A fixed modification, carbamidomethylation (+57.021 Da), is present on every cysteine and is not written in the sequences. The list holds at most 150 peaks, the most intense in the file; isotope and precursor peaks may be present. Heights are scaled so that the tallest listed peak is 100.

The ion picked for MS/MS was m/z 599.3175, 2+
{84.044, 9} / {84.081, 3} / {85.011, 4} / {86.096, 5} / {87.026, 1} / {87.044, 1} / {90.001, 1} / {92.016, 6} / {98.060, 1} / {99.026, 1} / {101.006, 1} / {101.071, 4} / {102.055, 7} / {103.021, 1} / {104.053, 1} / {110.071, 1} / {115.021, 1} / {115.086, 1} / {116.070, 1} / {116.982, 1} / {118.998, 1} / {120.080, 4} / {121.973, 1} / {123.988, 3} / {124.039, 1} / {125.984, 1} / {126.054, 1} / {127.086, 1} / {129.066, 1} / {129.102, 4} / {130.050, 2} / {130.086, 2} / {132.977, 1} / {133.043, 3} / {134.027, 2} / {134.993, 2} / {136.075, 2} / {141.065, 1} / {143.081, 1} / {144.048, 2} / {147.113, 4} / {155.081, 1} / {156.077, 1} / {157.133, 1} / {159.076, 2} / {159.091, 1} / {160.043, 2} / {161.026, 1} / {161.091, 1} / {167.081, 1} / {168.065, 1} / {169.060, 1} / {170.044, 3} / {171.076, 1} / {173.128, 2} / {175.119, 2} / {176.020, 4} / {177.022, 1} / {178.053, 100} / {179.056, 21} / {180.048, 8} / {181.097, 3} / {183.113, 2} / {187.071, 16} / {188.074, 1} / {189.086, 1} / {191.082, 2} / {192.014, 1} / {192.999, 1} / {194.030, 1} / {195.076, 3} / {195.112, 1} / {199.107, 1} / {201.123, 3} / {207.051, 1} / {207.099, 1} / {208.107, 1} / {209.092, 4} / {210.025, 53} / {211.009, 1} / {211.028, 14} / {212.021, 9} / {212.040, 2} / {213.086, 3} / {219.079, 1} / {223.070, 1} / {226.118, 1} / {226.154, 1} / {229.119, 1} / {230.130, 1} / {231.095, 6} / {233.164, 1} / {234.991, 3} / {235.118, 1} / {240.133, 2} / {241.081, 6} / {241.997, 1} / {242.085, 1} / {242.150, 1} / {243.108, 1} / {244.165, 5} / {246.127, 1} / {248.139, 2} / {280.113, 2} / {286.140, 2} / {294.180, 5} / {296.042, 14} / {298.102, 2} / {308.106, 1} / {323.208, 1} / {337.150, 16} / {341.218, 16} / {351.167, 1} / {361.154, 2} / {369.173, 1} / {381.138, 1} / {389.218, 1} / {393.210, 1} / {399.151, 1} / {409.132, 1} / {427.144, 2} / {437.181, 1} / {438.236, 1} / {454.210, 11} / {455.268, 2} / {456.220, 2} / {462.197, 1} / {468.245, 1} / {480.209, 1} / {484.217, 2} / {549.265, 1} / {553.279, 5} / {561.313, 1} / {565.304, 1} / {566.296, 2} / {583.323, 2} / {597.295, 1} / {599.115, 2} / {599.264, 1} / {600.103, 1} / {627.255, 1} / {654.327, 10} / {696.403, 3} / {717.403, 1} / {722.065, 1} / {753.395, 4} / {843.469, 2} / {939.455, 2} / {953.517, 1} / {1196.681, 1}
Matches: {"EPQFLQNPPK": "very high"}
PTMs: none
Precursor error: +1.2 ppm
Intensity explained: 19%
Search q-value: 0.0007
Source protein: Isoform 2 of Calcium-binding tyrosine phosphorylation-regulated protein (Cabyr, Q9D424-2)
Position in protein: 234-243
Protein's organism: Mus musculus
Order not fixed by the main ion series: E1-Q3, Q6-N7
Fragment annotation: 147.113 y1, 244.165 y2, 341.218 y3, 583.323 y5, 696.403 y6, 843.469 y7, 129.102 y1-H2O, 130.086 y1-NH3, 226.154 y2-H2O, 323.208 y3-H2O, 438.236 y4-NH3, 566.296 y5-NH3, 209.092 b2-H2O, 337.150 b3-H2O, 484.217 b4-H2O, 102.055 a1, 199.107 a2, 84.044 immonium E-H2O, 84.081 immonium K-NH3, 86.096 immonium L/I, 101.071 immonium Q, 120.080 immonium F

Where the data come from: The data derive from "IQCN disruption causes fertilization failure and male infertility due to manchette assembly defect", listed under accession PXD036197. Origin (species): Mus musculus. Cleavage enzyme: trypsin. Mass spectrometer: Q Exactive HF. Peaks come from MaxQuant's processed lists, in which most multiply charged fragments are given as 1+.